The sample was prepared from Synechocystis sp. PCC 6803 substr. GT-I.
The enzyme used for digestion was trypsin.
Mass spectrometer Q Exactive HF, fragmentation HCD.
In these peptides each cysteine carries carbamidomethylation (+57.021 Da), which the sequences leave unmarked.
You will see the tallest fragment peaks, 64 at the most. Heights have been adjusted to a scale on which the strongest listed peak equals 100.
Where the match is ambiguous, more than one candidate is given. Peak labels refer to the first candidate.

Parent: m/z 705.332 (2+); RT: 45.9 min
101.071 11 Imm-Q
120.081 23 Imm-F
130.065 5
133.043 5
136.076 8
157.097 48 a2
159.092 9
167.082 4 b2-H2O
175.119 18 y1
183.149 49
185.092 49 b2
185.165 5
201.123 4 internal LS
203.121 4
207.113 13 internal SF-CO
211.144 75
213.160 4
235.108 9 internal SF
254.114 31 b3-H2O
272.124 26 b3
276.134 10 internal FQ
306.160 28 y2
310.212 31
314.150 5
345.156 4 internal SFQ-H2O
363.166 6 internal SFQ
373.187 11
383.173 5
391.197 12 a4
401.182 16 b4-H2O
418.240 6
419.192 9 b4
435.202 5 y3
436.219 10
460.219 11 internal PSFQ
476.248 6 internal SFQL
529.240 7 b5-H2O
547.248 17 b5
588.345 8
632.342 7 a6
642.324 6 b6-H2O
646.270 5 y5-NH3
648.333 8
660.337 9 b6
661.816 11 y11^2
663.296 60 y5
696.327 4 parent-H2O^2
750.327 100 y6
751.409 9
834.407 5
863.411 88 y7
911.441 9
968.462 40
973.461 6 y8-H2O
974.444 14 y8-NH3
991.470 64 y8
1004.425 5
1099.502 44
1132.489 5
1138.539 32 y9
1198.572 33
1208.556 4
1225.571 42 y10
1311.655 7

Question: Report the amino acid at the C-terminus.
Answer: Arginine, symbol R.

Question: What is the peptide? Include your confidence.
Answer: {"SPSFQLSPMEMR": "99%"}